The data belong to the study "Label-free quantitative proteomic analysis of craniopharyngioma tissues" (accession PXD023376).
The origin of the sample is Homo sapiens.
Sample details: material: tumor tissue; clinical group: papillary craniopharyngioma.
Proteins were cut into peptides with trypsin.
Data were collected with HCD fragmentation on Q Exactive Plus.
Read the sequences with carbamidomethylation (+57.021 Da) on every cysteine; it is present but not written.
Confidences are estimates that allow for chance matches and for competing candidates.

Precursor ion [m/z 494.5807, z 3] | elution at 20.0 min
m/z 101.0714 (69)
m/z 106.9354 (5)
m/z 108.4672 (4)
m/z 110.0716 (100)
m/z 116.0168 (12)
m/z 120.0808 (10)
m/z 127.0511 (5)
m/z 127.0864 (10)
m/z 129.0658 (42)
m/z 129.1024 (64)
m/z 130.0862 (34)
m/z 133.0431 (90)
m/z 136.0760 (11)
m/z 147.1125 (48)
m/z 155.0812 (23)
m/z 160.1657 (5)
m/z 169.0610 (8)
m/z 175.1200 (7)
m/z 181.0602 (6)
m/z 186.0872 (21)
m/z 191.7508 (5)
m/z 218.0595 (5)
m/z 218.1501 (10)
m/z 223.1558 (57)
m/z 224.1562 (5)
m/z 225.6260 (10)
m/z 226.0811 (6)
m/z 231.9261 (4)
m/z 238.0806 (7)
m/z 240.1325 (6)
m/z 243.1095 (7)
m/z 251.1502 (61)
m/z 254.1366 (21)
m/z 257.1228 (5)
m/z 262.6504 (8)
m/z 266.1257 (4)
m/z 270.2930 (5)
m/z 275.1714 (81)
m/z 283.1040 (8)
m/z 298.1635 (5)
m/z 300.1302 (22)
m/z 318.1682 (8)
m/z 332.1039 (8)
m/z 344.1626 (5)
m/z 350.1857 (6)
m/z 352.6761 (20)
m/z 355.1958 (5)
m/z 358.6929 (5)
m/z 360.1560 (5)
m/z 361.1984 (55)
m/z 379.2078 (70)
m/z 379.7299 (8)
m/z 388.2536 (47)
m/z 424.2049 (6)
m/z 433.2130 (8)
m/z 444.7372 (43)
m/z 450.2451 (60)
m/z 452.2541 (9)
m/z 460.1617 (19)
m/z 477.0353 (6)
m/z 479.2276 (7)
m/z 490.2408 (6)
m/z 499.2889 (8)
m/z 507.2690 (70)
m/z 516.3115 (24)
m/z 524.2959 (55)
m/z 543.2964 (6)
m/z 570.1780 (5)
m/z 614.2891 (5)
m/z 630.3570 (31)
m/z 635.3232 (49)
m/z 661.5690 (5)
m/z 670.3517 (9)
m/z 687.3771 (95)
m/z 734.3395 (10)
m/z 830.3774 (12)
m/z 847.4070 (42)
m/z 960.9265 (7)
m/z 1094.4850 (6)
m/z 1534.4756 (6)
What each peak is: 101.0714 is immonium Q, 110.0716 is immonium H, 129.0658 is int(AG), 129.1024 is y1-H2O, 130.0862 is y1-NH3, 133.0431 is immonium C(cam), 147.1125 is y1, 186.0872 is int(GQ), 218.0595 is int(CG), 218.1501 is y2, 223.1558 is a2, 225.6260 is b4(2+), 243.1095 is int(NQ), 251.1502 is b2, 254.1366 is b5(2+), 257.1228 is int(QAG), 275.1714 is y3, 300.1302 is int(GNQ), 318.1682 is b6(2+), 332.1039 is int(CGN), 361.1984 is b3-H2O, 379.2078 is b3, 388.2536 is y4, 424.2049 is y8(2+), 433.2130 is b4-NH3, 450.2451 is b4, 460.1617 is int(QCGN), 490.2408 is b5-NH3, 499.2889 is y5-NH3, 507.2690 is b5, 516.3115 is y5, 630.3570 is y6, 635.3232 is b6, 670.3517 is y7-NH3, 687.3771 is y7, 830.3774 is y8-NH3, 847.4070 is y8, 1094.4850 is b10
Leading candidate: HIQAGQCGNQIGAK
Certainty: 50%
Also possible: HLQAGQCGNQIGAK [50%]
Mass alone cannot separate the I and L versions.
Measured neutral mass: 1480.720 Da